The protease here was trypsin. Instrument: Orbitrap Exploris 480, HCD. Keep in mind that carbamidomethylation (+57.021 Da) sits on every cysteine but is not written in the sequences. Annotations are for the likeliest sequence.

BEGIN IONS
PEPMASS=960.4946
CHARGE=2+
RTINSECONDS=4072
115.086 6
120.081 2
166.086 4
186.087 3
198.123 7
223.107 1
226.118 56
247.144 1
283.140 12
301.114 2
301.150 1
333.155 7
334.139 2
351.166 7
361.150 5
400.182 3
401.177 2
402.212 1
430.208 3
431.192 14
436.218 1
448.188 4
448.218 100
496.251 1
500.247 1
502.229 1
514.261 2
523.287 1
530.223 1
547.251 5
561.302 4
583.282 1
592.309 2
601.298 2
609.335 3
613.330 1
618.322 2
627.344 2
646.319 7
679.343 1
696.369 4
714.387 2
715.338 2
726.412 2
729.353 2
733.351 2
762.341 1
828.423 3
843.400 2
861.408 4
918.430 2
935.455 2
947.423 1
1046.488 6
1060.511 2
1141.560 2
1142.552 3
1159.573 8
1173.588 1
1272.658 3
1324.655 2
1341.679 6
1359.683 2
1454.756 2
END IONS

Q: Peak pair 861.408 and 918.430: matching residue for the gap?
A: The residue matching the gap of 57.022 is glycine (G), residue mass 57.021.

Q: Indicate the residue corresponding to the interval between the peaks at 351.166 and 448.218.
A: The observed gap, 97.052, agrees with the residue mass of proline (P), 97.053.

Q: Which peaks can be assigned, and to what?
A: {"166.086": "y1", "223.107": "y2", "351.166": "y3", "448.218": "y4", "561.302": "y5", "247.144": "b2", "547.251": "b5", "646.319": "b6", "733.351": "b7", "861.408": "b8", "918.430": "b9", "1046.488": "b10", "1159.573": "b11", "1272.658": "b12", "1359.683": "b13", "333.155": "y3-H2O", "334.139": "y3-NH3", "430.208": "y4-H2O", "431.192": "y4-NH3", "401.177": "b4-H2O", "530.223": "b5-NH3", "715.338": "b7-H2O", "843.400": "b8-H2O", "1141.560": "b11-H2O", "1142.552": "b11-NH3", "1341.679": "b13-H2O", "1454.756": "b14-H2O", "618.322": "a6", "186.087": "int. GQ", "198.123": "int. PQ-CO", "226.118": "int. PQ", "283.140": "int. PQG", "301.114": "int. DGQ", "400.182": "int. DGQV", "120.081": "imm(F)"}

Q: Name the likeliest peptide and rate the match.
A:
* VFDGQVSQGQLLSIPQGF	99%

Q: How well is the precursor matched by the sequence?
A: Theoretical m/z 960.4967; mass error -2.2 ppm.

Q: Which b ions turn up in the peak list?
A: b2, b5, b6, b7, b8, b9, b10, b11, b12 and b13.